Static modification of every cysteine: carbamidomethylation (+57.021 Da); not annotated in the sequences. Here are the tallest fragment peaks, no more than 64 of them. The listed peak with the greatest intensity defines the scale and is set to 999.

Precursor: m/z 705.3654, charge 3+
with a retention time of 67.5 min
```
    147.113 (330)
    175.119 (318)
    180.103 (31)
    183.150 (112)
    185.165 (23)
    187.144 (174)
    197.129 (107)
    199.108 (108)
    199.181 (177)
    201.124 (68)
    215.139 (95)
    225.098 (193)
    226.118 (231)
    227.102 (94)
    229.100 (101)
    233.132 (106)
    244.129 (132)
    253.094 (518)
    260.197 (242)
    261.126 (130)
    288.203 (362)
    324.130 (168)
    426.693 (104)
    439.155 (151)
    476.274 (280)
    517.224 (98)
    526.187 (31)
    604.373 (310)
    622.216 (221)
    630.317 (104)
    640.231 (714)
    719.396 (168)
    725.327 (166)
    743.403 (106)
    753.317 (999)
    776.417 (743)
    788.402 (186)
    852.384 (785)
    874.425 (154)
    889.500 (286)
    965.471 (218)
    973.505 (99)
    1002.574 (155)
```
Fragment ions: 147.11 y1 +K, 260.20 y2 +L, 476.27 y4 +TD, 604.37 y5 +K, 719.40 y6 +N[Deamidated], 776.42 y7 +G, 889.50 y8 +I, 1002.57 y9 +L, 253.09 b2 +DH, 324.13 b3 +A, 439.16 b4 +D, 526.19 b5 +S, 640.23 b6 +N, 753.32 b7 +I, 852.38 b8 +V, 426.69 b8^2, 965.47 b9 +I, 622.22 b6-18, 225.10 a2, 725.33 a7, 233.13 IM[Oxidation]-28 internal, 244.13 N[Deamidated]K internal, 261.13 IM[Oxidation] internal
Possible sequences:
1. DHADSNIVIM[Oxidation]LIGN[Deamidated]KTDLK (80%)

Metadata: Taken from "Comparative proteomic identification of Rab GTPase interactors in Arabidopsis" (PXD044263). The analysed material came from Arabidopsis thaliana. Recorded for this sample: strain: Col-0; material: roots; treatment: naphthyl acetic acid; dose: 5 µM; time: 3 days after treatment (17 days growth); medium: 0.3x Murashige and Skoog, 1% sucrose, liquid; extract: anti-GFP co-immunoprecipitation of crosslinked microsomes. The digest was prepared with trypsin. Which instrument? Q Exactive.